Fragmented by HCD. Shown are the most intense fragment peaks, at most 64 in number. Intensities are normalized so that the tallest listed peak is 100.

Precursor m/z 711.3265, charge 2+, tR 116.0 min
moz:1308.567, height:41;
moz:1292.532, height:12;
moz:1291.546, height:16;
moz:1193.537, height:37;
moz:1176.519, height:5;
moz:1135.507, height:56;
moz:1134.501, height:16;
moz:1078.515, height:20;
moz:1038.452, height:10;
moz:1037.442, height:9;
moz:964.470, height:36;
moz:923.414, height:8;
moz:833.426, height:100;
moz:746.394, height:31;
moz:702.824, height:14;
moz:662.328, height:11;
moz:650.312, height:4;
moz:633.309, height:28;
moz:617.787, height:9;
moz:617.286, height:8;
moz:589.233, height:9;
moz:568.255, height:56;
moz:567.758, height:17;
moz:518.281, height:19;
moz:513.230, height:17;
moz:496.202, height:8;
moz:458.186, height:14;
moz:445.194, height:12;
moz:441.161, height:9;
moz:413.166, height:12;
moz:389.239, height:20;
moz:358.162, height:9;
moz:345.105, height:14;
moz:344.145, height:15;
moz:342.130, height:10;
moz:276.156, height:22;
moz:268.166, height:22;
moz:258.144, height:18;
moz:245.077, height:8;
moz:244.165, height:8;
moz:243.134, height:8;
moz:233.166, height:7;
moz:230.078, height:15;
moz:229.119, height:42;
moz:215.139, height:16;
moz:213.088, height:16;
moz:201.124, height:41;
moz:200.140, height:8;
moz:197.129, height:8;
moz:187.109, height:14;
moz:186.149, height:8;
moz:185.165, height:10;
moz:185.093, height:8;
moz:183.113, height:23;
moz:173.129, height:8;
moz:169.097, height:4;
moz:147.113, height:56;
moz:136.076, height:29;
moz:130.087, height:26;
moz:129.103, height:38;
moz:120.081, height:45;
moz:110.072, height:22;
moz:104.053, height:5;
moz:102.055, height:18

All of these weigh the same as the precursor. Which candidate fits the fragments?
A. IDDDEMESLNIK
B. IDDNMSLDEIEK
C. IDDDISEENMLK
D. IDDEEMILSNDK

Answer: B

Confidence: very high, 99%
What each peak is:
- y7, 833.43
- y1, 147.11
- b2, 229.12
- y11, 1308.57
- a2, 201.12
- y1-H2O, 129.10
- y10, 1193.54
- y8, 964.47
- y6, 746.39
- y5, 633.31
- y1-NH3, 130.09
- y2, 276.16
- y9, 1078.52
- y3, 389.24
- y4, 518.28
- y2-H2O, 258.14
- Imm-E, 102.06
- internal EI-CO, 215.14
- y11-NH3, 1291.55
- internal DN, 230.08
- b3, 344.15
- b4, 458.19
- internal DDN, 345.11
- internal SLDE, 445.19
- b4-NH3, 441.16
- internal LDE, 358.16
- b5, 589.23
- internal EI, 243.13
- internal DE, 245.08
- Imm-M, 104.05
- y10-NH3, 1176.52